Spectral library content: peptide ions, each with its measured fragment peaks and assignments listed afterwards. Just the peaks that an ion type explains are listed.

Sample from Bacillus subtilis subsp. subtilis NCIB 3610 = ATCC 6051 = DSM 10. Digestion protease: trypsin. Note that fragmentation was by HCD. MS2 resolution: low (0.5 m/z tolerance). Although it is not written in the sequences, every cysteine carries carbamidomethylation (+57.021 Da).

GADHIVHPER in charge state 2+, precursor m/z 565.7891
637.2, 999 "y5"
538.1, 675 "y4"
401.2, 648 "y3"
381.1, 541 "b4"
444.3, 511 "y7(2+)"
750.3, 504 "y6"
494.1, 448 "b5"
638.4, 291 "y5 M+1"
593.2, 224 "b6"
730.3, 204 "b7"
384.0, 178 "y3-NH3"
751.4, 145 "y6 M+1"
402.2, 133 "y3 M+1"
539.1, 131 "y4 M+1"
556.8, 130 "p-H2O(2+)"
310.2, 122 "y5-H2O(2+)"
495.2, 103 "b5 M+1"
956.5, 91 "b9"
382.1, 71 "b4 M+1"
520.2, 70 "y4-H2O"
887.4, 65 "y7"
385.1, 62 "y3-NH3 M+1"
363.0, 58 "b4-H2O"
How sure: 99%

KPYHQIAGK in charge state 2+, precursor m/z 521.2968
513.1, 999 "p-NH3(2+)"
204.2, 598 "y2"
275.2, 291 "y3"
654.3, 263 "b5"
653.3, 177 "y6"
226.2, 166 "b2"
526.2, 148 "b4"
896.4, 148 "y8-NH3"
655.3, 91 "b5 M+1"
How sure: 99%

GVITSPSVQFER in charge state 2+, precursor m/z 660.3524
862.3, 999 "y7"
1050.4, 568 "y9"
949.4, 484 "y8"
863.3, 315 "y7 M+1"
431.9, 246 "y7(2+)"
1051.5, 234 "y9 M+1"
270.1, 191 "b3"
440.2, 160 "b5-H2O"
950.4, 145 "y8 M+1"
931.3, 124 "y8-H2O"
642.2, 106 "b7"
765.2, 102 "y6"
371.2, 101 "b4"
466.3, 99 "y8-H2O(2+)"
579.2, 92 "y4"
451.1, 89 "y3"
353.2, 80 "b4-H2O"
458.2, 77 "b5"
1163.5, 73 "y10"
242.2, 68 "a3"
651.3, 67 "p-H2O(2+)"
678.2, 66 "y5"
845.4, 61 "y7-NH3"
475.3, 60 "y8(2+)"
304.0, 50 "y2"
How sure: 99%

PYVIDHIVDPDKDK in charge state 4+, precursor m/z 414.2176
301.8, 999 "y5(2+)"
233.1, 512 "a2"
602.3, 385 "y5"
261.1, 373 "b2"
505.2, 341 "y4"
262.1, 261 "y2"
527.0, 235 "b9(2+)"
363.2, 228 "b6(2+)"
390.2, 200 "y3"
647.9, 191 "y11(2+)"
360.1, 184 "b3"
506.2, 120 "y4 M+1"
419.8, 109 "b7(2+)"
816.3, 97 "y7"
469.2, 95 "b8(2+)"
How sure: 99%